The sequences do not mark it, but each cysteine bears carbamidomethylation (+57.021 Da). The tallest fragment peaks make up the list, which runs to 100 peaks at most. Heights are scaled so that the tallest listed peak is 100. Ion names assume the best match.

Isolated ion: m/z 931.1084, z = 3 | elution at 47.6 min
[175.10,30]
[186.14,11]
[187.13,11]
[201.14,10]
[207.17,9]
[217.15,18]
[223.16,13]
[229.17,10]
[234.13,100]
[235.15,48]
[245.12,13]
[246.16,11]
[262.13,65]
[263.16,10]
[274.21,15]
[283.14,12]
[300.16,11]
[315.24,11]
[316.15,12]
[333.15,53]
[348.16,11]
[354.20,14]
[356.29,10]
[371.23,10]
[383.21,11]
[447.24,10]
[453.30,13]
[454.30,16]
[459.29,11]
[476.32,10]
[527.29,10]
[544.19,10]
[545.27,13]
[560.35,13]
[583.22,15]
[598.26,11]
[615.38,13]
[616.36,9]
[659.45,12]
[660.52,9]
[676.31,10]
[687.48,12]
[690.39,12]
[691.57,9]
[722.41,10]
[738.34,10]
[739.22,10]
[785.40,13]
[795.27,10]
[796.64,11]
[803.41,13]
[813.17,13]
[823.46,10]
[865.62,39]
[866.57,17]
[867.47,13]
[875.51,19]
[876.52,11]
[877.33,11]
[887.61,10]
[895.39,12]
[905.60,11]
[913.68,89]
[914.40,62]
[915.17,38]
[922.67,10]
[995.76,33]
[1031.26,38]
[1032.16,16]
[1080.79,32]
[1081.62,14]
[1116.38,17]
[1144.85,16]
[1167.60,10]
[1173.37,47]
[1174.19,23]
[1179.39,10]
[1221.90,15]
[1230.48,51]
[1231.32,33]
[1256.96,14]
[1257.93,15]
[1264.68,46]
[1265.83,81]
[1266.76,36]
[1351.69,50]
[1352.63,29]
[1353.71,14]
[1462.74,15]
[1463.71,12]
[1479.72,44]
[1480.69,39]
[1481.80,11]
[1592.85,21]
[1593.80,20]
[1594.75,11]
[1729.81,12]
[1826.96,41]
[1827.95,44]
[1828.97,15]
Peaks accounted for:
- 175.10: y1 +R
- 383.21: y3 +AH
- 454.30: y4 +A
- 583.22: y5 +E
- 875.51: y7 +YE
- 1167.60: y9 +YE
- 1264.68: y10 +P
- 1351.69: y11 +S
- 1479.72: y12 +Q
- 1592.85: y13 +I
- 1729.81: y14 +H
- 865.62: y14²⁺
- 1826.96: y15 +P
- 914.40: y15²⁺
- 995.76: y16²⁺ +Y
- 1031.26: y17²⁺ +A
- 1080.79: y18²⁺ +V
- 1116.38: y19²⁺ +A
- 1144.85: y20²⁺ +G
- 1173.37: y21²⁺ +G
- 1230.48: y22²⁺ +N
- 1265.83: y23²⁺ +A
- 262.13: b2 +NF
- 333.15: b3 +A
- 447.24: b4 +N
- 813.17: b16²⁺
- 245.12: b2-NH3
- 315.24: b3-H2O
- 316.15: b3-NH3
- 544.19: b6-NH3
- 615.38: b7-NH3
- 785.40: b9-NH3
- 234.13: a2
- 476.32: a5
- 876.52: y7 iso1
- 1352.63: y11 iso1
- 1480.69: y12 iso1
- 1593.80: y13 iso1
- 1827.95: y15 iso1
Candidates:
  NFANGGAVAYPHIQSPYEYEEAAHR [confident]
Calculated monoisotopic mass: 2790.2786 Da
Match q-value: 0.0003
Source protein: Uncharacterized protein (30M24.380, Q586P5)
Location: 111-135
Order not shown by the fragments: N1-F2, Y17-E18, Y19-E20, A23-H24

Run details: The analysed material came from Trypanosoma brucei. Protein cleavage by trypsin. Run on Orbitrap Fusion Lumos, fragmented with HCD. Fragments were measured at unit resolution, so match them within 0.5 m/z.